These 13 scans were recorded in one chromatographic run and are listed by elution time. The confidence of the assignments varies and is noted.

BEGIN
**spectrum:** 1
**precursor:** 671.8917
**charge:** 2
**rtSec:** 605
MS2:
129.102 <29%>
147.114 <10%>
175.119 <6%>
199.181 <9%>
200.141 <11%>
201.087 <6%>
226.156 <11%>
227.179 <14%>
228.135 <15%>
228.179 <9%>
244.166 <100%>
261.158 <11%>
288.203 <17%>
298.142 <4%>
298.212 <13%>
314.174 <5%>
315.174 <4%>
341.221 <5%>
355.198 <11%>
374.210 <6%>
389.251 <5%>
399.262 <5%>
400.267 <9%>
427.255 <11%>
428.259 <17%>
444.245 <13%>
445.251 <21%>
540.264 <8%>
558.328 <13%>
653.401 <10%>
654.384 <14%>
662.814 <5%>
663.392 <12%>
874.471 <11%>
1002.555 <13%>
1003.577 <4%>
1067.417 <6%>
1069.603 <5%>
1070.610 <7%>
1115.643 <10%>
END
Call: NLIKDEQIKNK (fairly high)
Annotated peaks: y1-18 129.102 | y1 147.114 | a2 200.141 | b2 228.135 | y2 261.158 | b3 341.221 | y3 389.251 | y9^2 558.328 | y7 874.471 | y8 1002.555 | y9 1115.643

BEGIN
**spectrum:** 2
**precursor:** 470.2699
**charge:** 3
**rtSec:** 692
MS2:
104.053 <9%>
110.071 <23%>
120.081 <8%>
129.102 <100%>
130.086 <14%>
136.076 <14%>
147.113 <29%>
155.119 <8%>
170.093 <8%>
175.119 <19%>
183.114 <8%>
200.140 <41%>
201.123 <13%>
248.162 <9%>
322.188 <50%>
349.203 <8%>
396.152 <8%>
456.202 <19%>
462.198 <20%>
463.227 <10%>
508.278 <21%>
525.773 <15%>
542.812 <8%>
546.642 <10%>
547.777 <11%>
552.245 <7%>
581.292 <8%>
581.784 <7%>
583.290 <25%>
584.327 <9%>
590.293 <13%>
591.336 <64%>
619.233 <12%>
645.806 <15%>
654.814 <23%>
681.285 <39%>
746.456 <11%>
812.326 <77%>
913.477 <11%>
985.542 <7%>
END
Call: not identified

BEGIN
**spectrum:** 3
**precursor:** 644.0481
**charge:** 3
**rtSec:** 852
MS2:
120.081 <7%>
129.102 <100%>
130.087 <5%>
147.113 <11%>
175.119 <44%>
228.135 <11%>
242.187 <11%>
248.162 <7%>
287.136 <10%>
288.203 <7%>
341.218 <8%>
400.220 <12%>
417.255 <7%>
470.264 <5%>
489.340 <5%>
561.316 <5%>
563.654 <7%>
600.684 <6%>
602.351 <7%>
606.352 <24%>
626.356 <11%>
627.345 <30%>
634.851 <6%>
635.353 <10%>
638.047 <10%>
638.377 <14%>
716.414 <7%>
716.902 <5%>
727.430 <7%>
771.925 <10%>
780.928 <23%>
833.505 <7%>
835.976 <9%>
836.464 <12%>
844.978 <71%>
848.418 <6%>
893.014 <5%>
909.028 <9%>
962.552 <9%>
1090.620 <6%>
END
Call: unknown

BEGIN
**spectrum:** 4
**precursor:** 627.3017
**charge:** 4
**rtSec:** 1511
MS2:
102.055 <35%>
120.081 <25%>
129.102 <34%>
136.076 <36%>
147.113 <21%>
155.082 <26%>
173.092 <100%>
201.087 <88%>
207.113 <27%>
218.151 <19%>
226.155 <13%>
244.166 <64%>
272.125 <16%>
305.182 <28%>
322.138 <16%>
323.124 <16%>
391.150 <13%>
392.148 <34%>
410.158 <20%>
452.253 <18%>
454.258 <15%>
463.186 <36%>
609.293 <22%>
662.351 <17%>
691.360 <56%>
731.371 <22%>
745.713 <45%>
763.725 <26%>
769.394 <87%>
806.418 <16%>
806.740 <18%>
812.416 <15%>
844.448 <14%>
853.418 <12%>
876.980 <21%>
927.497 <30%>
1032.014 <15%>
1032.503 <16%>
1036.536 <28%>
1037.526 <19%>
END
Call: not identified

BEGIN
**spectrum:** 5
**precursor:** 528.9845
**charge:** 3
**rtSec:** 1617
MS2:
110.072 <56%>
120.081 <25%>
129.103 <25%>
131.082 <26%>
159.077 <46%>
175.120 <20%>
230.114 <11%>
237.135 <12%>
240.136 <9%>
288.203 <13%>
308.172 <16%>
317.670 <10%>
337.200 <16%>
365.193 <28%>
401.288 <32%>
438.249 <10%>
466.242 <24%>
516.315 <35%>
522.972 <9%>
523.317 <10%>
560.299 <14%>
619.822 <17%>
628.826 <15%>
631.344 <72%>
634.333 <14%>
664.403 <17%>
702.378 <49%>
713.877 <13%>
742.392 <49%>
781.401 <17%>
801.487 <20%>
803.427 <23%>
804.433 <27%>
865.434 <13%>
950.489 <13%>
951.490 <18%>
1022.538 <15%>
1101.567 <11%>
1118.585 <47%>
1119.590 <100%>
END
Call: EKGIDKLGIETIIR (fairly high)
Annotated peaks: y1 175.120 | b2-18 240.136 | y2 288.203 | y3 401.288 | y12^2 664.403 | y7 801.487
Likely co-fragmented peptide: TGAVHPAFTADDLIR (3+, m/z 528.61): b2 159.077 | b3 230.114 | b5 466.242 | y4 516.315 | y5 631.344 | b7 634.333 | y6 702.378 | b8 781.401 | y7 803.427 | y10 1118.585

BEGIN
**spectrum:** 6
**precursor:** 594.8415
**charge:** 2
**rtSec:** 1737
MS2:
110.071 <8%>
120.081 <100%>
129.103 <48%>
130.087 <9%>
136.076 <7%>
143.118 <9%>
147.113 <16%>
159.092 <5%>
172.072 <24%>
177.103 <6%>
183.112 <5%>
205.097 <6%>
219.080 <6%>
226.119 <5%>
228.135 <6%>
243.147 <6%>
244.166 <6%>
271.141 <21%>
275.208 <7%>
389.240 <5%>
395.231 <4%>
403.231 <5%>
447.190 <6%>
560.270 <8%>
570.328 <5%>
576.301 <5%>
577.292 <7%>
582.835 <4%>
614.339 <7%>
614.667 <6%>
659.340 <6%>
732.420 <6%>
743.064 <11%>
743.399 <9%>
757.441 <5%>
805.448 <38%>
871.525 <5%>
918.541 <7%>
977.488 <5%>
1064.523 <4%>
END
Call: GNVLPDAYLVK (medium)
Annotated peaks: y1-18 129.103 | y1-17 130.087 | imm. Y 136.076 | y1 147.113 | b2 172.072 | a3 243.147 | b3 271.141 | y7^2 403.231 | internal PDAY 447.190 | internal PDAYL 560.270 | internal PDAYLV 659.340 | y7 805.448

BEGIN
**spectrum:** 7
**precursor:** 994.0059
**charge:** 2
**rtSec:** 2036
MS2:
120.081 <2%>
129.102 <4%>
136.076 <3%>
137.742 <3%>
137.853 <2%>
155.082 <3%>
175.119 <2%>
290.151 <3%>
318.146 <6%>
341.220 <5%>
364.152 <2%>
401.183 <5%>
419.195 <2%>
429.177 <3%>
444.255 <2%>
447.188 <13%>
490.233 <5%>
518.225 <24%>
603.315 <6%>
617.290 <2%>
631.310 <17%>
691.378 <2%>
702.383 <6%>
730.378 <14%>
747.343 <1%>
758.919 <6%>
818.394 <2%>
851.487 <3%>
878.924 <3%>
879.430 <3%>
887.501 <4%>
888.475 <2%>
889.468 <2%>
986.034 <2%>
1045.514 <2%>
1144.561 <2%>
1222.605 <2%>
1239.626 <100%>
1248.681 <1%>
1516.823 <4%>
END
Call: no confident match

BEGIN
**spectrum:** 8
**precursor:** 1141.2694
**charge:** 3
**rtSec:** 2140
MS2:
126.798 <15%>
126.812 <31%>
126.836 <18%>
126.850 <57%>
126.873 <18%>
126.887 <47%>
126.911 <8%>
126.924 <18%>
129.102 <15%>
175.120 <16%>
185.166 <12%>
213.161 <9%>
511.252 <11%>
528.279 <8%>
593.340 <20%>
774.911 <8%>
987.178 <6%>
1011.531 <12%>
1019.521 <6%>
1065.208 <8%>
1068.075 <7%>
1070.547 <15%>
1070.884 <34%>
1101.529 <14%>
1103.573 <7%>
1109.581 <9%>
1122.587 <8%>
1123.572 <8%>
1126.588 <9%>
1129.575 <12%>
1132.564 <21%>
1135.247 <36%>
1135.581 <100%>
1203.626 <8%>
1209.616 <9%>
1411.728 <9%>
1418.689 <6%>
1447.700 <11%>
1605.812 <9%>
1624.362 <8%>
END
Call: IVSGGGSTEVELSMKLREYAEGISGREQLAVR (fairly high)
Annotated peaks: y1 175.120 | a2 185.166 | b2 213.161 | y11^2 593.340 | y14^2 774.911 | y30^3 1070.547 | y30^3+i 1070.884 | y31^3 1103.573 | b12 1129.575 | p-18^3 1135.247 | p-17^3 1135.581 | b31^2 1624.362

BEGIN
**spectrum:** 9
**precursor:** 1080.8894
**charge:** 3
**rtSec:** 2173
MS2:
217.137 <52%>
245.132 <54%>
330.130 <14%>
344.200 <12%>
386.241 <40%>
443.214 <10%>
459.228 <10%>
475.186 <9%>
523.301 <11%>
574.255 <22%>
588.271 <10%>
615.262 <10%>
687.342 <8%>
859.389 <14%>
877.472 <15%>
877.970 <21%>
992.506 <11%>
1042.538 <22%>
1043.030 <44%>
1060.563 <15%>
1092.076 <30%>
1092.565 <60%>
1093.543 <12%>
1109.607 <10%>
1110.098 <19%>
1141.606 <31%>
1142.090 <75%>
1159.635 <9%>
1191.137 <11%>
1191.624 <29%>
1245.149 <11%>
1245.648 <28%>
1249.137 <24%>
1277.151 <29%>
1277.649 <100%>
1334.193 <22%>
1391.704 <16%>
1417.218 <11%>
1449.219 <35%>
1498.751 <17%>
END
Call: no confident match
Seems to contain ions of: MLVDDLGDVVVTNDGVTILREM[Oxidation]SVEHPAAK (3+, m/z 1080.55): b2 245.132 | b3 344.200 | y4 386.241 | b4 459.228 | y5 523.301 | b5 574.255 | b6 687.342 | b8 859.389

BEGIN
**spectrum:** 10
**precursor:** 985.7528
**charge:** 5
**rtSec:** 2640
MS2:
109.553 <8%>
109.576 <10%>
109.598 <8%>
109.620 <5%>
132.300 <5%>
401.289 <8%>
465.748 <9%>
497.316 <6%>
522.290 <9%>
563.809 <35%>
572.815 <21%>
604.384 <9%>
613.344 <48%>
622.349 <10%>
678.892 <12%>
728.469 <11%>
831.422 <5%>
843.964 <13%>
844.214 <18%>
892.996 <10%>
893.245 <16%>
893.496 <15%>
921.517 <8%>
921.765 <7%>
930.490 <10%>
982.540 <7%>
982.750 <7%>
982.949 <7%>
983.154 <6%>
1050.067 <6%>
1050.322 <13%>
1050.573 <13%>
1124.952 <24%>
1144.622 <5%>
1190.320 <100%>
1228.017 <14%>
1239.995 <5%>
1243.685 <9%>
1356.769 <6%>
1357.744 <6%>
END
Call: unassigned

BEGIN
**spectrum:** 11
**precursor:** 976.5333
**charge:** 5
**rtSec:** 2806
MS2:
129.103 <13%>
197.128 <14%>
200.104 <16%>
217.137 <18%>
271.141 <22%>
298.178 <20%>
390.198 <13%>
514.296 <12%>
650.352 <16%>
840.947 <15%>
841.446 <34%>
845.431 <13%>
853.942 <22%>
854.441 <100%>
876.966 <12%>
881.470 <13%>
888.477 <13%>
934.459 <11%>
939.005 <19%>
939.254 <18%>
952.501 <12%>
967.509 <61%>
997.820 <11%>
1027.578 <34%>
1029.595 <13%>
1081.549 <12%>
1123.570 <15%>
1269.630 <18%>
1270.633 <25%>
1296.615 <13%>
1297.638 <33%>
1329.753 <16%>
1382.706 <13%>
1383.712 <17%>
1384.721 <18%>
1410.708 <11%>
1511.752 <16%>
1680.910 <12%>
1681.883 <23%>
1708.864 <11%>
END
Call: unidentified

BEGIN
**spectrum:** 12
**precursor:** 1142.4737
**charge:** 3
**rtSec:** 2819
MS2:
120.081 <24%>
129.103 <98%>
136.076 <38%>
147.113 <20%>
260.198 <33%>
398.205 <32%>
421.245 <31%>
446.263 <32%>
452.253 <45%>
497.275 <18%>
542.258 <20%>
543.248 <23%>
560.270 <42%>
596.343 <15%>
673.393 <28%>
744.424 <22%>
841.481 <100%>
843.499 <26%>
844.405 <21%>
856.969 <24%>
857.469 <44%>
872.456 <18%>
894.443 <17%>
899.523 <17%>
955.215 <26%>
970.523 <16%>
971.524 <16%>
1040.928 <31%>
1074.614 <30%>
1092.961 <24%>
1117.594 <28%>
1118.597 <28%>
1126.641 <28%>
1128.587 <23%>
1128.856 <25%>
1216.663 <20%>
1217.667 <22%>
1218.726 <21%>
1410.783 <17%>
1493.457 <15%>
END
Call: no confident match

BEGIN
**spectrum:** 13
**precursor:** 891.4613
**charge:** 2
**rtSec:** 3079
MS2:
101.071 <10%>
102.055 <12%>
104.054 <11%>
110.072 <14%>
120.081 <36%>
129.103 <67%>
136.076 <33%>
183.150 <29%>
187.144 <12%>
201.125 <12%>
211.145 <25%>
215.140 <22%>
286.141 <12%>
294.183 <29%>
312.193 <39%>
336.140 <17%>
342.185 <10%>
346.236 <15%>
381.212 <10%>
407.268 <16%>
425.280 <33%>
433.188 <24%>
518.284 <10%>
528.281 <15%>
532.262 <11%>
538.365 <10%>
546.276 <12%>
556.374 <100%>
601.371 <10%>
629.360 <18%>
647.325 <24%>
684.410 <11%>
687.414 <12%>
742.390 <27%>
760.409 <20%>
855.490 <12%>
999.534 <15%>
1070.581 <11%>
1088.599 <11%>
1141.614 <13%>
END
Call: no confident match

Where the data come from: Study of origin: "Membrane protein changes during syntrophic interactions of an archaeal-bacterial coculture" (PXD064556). Species in the dataset: Nitratidesulfovibrio vulgaris str. Hildenborough and Methanococcus maripaludis S2. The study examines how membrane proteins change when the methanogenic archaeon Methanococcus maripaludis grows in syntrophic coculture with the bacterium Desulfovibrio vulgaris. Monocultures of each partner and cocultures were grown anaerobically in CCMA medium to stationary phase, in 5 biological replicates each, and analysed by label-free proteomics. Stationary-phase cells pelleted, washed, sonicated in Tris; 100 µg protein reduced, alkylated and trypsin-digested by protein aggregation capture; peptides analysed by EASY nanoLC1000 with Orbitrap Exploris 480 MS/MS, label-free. Recorded for this sample: treatment: monoculture; material: whole cells; medium: CCMA medium, anaerobic, 37 °C; time: stationary phase. The protease here was trypsin. The fragmentation method was HCD, and the measurements were made on Orbitrap Exploris 480.